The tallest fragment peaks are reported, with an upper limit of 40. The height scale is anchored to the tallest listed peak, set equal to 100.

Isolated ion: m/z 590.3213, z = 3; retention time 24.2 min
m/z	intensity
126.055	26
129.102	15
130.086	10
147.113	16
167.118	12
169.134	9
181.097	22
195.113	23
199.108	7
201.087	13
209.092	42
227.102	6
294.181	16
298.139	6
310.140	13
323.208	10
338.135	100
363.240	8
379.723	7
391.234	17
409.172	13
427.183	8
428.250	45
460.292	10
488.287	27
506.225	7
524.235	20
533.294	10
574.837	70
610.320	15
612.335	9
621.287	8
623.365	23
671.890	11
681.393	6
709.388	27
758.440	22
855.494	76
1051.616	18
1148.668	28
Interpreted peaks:
y1 +K: 147.113
y5: 533.294
y7 +PK: 758.440
y7 2+: 379.723
y8 +P: 855.494
y8 2+: 428.250
y10 +PV: 1051.616
y11 +P: 1148.668
y11 2+: 574.837
y12 2+ +P: 623.365
y13 2+ +P: 671.890
b2 +EP: 227.102
b4 +EA: 427.183
b5 +P: 524.235
b6 +P: 621.287
y1-H2O: 129.102
y1-NH3: 130.086
b2-H2O: 209.092
b3-H2O: 338.135
b4-H2O: 409.172
b5-H2O: 506.225
b12-NH3 2+: 610.320
a2: 199.108
int PP-CO: 167.118
int PP: 195.113
int EA: 201.087
int PPV: 294.181
int PEA: 298.139
int PPK: 323.208
int PPPV: 391.234
int PPPPV: 488.287
int PKSEAV: 612.335
Proposed peptide: EPEAPPPPVPPKSEAVK
Certainty: very strong, 99%
Competing matches: none in contention
Elemental formula: C81H129N19O25 | Calculated mass: 1767.9407 Da | Backbone bonds with an ion: 9 of 16 | Measured neutral mass: 1767.942 Da | Stretches of unproven order: E1-P2, E3-A4, P8-V9, P11-K12, S13-V16

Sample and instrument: Sample details: run type: standard. Fragmentation technique: HCD. Origin: chemical peptide synthesis.